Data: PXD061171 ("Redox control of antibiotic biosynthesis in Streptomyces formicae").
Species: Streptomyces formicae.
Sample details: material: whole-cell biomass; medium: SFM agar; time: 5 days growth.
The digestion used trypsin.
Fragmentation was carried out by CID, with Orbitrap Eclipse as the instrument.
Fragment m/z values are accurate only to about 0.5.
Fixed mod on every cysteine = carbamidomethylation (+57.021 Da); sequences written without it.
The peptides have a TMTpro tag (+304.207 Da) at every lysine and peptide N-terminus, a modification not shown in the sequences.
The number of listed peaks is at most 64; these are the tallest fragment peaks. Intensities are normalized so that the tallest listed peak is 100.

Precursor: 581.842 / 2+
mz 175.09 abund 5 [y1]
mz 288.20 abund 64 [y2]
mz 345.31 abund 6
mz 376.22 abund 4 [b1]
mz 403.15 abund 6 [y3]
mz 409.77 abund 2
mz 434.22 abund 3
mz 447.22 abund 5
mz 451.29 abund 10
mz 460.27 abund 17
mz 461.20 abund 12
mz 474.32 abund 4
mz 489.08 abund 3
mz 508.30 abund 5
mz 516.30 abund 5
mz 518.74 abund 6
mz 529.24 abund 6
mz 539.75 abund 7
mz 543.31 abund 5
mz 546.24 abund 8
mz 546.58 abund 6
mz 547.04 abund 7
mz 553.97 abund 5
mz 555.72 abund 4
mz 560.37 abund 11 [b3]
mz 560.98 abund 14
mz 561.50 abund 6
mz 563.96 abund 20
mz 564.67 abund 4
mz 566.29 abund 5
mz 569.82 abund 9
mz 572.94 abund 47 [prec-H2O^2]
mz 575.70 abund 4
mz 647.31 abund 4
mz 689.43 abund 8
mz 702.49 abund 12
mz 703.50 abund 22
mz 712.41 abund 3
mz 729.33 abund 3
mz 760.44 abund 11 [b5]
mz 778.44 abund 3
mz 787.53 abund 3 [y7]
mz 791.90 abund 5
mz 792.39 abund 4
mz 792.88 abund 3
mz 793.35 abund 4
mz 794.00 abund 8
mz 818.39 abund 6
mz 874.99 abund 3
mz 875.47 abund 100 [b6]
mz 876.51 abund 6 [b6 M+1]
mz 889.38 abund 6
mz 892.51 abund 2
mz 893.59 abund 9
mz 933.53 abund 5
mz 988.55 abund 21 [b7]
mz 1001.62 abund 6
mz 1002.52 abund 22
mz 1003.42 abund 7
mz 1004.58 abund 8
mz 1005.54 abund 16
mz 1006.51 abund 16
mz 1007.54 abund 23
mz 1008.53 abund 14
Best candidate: ALAAEDLR - tentative, 55%; alternatively ALEAEGLR - speculative, 5%
The evidence is split between these peptides.
Observed mass: 1161.669 Da